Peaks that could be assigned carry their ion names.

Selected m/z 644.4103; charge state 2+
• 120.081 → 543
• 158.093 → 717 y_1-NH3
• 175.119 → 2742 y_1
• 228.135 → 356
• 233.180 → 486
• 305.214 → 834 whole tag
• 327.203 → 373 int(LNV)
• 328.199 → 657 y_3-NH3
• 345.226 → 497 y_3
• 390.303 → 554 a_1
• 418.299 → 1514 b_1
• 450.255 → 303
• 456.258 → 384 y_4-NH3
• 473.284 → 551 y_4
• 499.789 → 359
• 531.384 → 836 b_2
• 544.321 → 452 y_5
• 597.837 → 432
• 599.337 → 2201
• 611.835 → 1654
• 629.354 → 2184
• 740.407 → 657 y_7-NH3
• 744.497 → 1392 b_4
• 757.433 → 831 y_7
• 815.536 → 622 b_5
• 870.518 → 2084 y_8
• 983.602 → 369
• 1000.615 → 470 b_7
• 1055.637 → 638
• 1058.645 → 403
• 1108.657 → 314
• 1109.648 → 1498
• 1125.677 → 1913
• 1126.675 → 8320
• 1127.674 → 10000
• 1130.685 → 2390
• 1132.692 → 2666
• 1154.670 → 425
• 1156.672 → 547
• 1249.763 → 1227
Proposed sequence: [TMTpro]-ILNVAQGIR (99%)
Modifications: a TMTpro tag on the N-terminus; Formula: C51[13C]7H103N15[15N]2O15; Theoretical neutral mass: 1286.7995 Da; Error: +5.1 ppm; Matched intensity: 29%; Bonds covered: 7 of 8; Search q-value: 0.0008; From protein: Collagen alpha-1(XVIII) chain (Col18a1, P39061); Neutral mass: 1286.806 Da

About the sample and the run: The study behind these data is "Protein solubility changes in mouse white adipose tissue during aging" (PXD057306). The sample was taken from Mus musculus. Sample conditions: run type: fraction series; material: white adipose tissue; fraction: basic pH reverse phase fraction 40. Enzyme used for proteolysis: trypsin. The peptide ions were fragmented by HCD; the mass spectrometer was Q Exactive HF.